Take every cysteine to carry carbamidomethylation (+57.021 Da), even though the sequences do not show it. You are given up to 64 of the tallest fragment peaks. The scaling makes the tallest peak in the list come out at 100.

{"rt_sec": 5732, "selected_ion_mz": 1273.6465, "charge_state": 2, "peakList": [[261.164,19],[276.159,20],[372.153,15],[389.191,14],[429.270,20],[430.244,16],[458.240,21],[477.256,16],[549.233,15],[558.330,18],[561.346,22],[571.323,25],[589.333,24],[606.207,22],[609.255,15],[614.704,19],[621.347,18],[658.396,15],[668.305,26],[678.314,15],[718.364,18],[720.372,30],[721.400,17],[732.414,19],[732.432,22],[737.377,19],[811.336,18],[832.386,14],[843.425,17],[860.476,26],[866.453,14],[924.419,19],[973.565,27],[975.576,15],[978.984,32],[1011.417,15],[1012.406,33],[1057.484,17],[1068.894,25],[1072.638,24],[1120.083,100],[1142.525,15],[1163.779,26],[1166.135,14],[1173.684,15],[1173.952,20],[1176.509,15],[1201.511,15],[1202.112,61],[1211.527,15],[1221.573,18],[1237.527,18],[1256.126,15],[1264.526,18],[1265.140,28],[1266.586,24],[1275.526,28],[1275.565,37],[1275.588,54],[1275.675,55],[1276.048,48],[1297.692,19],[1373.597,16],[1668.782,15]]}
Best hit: SGYPSGFDLSQAYTVIQSSIQLGK
Estimated probability: 0.90
Molecular formula: C114H176N28O38 | Calculated mass: 2545.2700 Da | Precursor mass error: +3.3 ppm | Explained intensity: 22% | Backbone bonds with an ion: 9 of 23 | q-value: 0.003 | Measured neutral mass: 2545.278 Da | Residues whose order the peaks leave open: S1-Y3, P4-G6, F7-D8, S10-Y13, S18-K24
Peak labels: y21^2 (1120.083), prec-NH3^2 (1265.140), y9 (973.565), y8 (860.476), y10 (1072.638), y7 (732.432), b9 (924.419), b8 (811.336), b13 (1373.597), b16-H2O (1668.782), b6 (549.233), y11 (1173.684)

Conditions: The sample was prepared from Adineta vaga. The enzyme used for digestion was trypsin. MS/MS acquired on timsTOF Pro.